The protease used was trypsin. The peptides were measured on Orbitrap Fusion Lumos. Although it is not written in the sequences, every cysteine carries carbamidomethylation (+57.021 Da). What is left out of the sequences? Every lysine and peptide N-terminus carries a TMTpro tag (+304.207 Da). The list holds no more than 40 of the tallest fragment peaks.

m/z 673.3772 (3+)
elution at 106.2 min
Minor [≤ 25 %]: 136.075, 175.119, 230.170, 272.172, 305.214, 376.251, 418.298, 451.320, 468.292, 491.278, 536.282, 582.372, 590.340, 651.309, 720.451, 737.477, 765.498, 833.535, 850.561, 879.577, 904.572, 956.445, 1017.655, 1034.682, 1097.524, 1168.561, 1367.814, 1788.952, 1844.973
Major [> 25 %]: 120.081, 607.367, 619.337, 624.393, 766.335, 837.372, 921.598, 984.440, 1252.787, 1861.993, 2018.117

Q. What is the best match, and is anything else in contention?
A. ACDDAFIALLPVRPR 99%

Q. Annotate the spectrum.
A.
837.372 b5
984.440 b6
624.393 y5
766.335 b4
120.081 immonium F
607.367 y5-NH3
921.598 y8
2018.117 parent
1252.787 y11
904.572 y8-NH3
737.477 y6
850.561 y7
1367.814 y12
376.251 b1
1034.682 y9
1168.561 b8
305.214 tag ion
1097.524 b7
720.451 y6-NH3
833.535 y7-NH3
272.172 y2
956.445 a6
1017.655 y9-NH3
651.309 b3
175.119 y1
536.282 b2